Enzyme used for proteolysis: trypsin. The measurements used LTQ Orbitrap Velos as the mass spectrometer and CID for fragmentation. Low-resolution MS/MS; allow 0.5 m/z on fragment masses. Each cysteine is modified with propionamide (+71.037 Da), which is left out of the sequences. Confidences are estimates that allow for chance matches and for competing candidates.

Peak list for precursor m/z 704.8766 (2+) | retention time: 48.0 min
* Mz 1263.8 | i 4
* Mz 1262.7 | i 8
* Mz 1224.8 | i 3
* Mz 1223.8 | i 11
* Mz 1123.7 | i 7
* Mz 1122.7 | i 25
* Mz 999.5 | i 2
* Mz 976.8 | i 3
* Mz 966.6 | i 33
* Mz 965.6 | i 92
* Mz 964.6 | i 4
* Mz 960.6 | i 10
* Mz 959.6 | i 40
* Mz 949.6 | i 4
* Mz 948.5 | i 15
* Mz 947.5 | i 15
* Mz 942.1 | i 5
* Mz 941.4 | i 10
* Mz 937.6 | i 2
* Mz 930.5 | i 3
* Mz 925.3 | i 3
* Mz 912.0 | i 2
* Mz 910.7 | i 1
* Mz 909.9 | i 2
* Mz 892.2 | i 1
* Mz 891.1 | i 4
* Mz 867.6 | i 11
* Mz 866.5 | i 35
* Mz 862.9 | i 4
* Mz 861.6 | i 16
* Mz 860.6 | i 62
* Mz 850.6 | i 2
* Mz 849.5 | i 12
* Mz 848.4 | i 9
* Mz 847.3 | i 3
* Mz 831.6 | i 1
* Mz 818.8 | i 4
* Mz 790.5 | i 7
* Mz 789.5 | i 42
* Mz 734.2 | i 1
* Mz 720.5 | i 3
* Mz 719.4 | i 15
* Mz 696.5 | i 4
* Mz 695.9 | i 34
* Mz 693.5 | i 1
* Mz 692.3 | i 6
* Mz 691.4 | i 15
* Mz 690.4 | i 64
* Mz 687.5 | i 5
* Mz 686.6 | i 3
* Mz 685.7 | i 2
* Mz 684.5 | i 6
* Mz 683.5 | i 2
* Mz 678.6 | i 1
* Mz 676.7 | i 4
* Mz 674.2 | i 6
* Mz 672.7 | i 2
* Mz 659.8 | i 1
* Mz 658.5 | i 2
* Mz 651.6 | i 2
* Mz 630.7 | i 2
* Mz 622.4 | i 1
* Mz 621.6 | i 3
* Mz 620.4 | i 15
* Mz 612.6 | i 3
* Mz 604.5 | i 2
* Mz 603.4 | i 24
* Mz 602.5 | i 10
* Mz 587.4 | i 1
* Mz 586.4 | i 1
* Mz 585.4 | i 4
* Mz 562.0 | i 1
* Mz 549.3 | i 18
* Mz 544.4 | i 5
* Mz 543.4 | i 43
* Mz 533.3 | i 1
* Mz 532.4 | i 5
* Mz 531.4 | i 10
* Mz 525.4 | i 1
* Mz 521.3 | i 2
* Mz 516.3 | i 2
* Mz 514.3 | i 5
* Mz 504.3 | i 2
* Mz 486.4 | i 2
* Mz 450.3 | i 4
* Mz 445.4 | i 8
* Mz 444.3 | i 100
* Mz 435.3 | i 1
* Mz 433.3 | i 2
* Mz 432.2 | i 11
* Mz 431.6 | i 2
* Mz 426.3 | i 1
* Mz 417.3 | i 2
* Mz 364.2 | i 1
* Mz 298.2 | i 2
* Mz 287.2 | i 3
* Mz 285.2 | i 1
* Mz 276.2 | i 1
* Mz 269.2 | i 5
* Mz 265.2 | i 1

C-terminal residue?
Lysine, i.e. K.

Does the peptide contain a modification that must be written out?
No reportable modification.

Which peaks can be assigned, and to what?
y2	276.2
y4	444.3
y5	543.4
y6	690.4
y7	789.5
y8	860.6
y9	959.6
y10	1122.7
y11	1223.8
b3	287.2
b4	450.3
b5	549.3
b6	620.4
b7	719.4
b8	866.5
b9	965.6
b12	1262.7
b3-H2O	269.2
b4-H2O	432.2
b5-H2O	531.4
b6-H2O	602.5
b8-H2O	848.4
b8-NH3	849.5
b9-H2O	947.5
b9-NH3	948.5
a5	521.3
a9	937.6
y11-H2O++ or b6-NH3	603.4
parent-H2O++	695.9
y4 isotope	445.4
y5 isotope	544.4
y6 isotope	691.4
b7 isotope	720.5
y7 isotope	790.5
b8-NH3 isotope	850.6
y8 isotope	861.6
b8 isotope	867.6
b9-NH3 isotope	949.6
y9 isotope	960.6
b9 isotope	966.6
y10 isotope	1123.7
y11 isotope	1224.8
b12 isotope	1263.8

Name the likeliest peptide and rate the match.
#1 NATYVAVFVPAEK, 0.99

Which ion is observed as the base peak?
The ion observed at m/z 444.3 is y4. It represents the last 4 residues (PAEK), charge 1+.

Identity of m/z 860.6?
m/z 860.6 is assigned as y8, that is, the last 8 residues (AVFVPAEK), charge 1+.

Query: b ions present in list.
b3, b4, b5, b6, b7, b8, b9 and b12.